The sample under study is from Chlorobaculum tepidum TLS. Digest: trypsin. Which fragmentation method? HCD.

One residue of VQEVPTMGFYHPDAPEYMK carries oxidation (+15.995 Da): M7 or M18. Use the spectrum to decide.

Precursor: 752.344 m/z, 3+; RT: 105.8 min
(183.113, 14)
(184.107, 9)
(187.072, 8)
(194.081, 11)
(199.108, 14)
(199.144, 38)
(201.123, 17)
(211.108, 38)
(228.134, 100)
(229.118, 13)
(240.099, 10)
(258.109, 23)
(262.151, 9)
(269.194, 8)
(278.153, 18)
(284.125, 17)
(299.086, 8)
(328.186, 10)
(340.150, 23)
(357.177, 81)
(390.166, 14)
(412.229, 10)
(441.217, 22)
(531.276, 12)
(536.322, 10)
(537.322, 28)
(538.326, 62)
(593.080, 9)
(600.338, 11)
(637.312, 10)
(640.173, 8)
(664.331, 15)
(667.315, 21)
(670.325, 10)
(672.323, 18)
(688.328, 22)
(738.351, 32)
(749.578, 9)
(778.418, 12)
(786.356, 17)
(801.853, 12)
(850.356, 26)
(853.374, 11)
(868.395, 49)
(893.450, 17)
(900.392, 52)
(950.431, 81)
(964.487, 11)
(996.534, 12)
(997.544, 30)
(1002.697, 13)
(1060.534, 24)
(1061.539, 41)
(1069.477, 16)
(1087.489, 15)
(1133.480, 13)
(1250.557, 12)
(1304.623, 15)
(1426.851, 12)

Fits M7, not M18: y3 at 441.217, y6 at 738.351 and y8 at 950.431. Answer: M7 (VQEVPTM[+15.9949]GFYHPDAPEYMK).

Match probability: 99%
Labelled peaks:
228.134: b2
357.177: b3
950.431: y8
900.392: y15 2+
868.395: y15-CH4SO 2+
211.108: b2-NH3
738.351: y6
340.150: b3-NH3
258.109: internal-QE
441.217: y3
667.315: y5
278.153: y2
201.123: internal-EV-CO
284.125: internal-PDA
1069.477: y9-H2O
1087.489: y9
199.108: internal-PT
390.166: internal-PEY
229.118: internal-EV
1250.557: y10
853.374: y7
240.099: internal-QE-H2O
187.072: internal-DA